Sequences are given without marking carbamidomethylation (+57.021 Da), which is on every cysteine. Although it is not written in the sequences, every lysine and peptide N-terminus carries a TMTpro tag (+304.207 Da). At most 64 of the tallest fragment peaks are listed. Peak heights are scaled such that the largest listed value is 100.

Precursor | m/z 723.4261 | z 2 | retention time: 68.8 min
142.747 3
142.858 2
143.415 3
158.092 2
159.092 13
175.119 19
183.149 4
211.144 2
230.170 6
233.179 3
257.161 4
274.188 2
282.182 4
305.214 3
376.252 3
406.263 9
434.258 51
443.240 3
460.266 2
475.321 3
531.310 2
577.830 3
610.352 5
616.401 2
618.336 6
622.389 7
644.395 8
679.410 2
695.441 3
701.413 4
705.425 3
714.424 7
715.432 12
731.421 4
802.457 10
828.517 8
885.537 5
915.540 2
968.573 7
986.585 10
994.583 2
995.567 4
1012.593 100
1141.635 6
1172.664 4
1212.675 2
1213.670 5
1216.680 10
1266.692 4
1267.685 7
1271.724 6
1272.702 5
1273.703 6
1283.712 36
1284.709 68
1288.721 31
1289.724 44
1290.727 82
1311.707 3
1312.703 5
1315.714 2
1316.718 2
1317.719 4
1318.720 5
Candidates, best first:
* EPIALGTWVR - firm
Modified residues: only the fixed ones; Formula: C61[13C]7H109N15[15N]2O17; Share of listed intensity explained: 46%; Backbone bonds with an ion: 9 of 9; Source protein: Agrin (Agrn, A2ASQ1); Residues: 1599-1608; Protein's organism: Mus musculus; Order not fixed by the main ion series: none
Ion assignments: 1012.593 = y9, 434.258 = b1, 175.119 = y1, 159.092 = imm W, 715.432 = b4, 802.457 = y7, 986.585 = b7, 406.263 = a1, 644.395 = b3, 828.517 = b5, 714.424 = precursor-H2O(2+), 968.573 = b7-H2O, 618.336 = y5, 1271.724 = b9, 885.537 = b6, 731.421 = y6, 282.182 = int(PIA), 257.161 = y2-NH3, 183.149 = int(PI-CO), 1172.664 = b8, 995.567 = y9-NH3, 305.214 = tag ion, 443.240 = y3-NH3, 915.540 = y8, 994.583 = y9-H2O, 274.188 = y2, 616.401 = a3, 158.092 = y1-NH3, 211.144 = int(PI), 531.310 = b2, 460.266 = y3

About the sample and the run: The sample comes from Mus musculus. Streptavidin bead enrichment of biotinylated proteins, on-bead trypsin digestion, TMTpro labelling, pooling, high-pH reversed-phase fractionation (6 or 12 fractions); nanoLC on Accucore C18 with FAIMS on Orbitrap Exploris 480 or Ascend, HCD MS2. Experimental condition: extract: streptavidin-enriched biotinylated proteins; fraction: fraction 9. Proteolysis was carried out with trypsin. MS2 fragmentation method: HCD.